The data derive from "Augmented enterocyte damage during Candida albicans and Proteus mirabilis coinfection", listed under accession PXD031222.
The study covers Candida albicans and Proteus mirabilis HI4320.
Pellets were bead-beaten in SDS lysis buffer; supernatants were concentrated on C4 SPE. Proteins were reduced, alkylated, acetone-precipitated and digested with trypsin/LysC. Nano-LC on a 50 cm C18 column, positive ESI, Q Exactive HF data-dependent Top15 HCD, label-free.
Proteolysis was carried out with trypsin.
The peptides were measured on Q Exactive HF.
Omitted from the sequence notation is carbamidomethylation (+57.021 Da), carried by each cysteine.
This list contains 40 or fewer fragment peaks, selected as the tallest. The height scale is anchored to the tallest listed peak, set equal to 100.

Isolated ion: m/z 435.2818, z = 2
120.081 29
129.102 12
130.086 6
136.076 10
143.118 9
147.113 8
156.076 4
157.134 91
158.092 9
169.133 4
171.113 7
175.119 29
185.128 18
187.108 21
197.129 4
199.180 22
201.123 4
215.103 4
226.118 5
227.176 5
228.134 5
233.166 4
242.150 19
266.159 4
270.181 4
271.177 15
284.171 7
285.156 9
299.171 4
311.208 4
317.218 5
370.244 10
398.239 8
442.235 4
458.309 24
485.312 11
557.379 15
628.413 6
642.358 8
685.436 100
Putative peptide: AIGAVGLIR - near certain, 99%
Mods: none; Elemental formula: C39H72N12O10; Theoretical neutral mass: 868.5494 Da; Explained intensity: 68%; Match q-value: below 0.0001; Taxon: Proteus mirabilis; Observed mass: 868.549 Da
Assigned peaks: 143.118 (internal-IG-CO); 157.134 (a(2)); 158.092 (y(1)-NH3); 171.113 (internal-IG); 175.119 (y(1)); 185.128 (b(2)); 199.180 (internal-LI-CO); 227.176 (internal-LI); 228.134 (internal-GAV); 242.150 (b(3)); 270.181 (internal-VGL); 271.177 (y(2)-NH3); 285.156 (internal-GAVG); 458.309 (y(4)); 557.379 (y(5)); 628.413 (y(6)); 685.436 (y(7))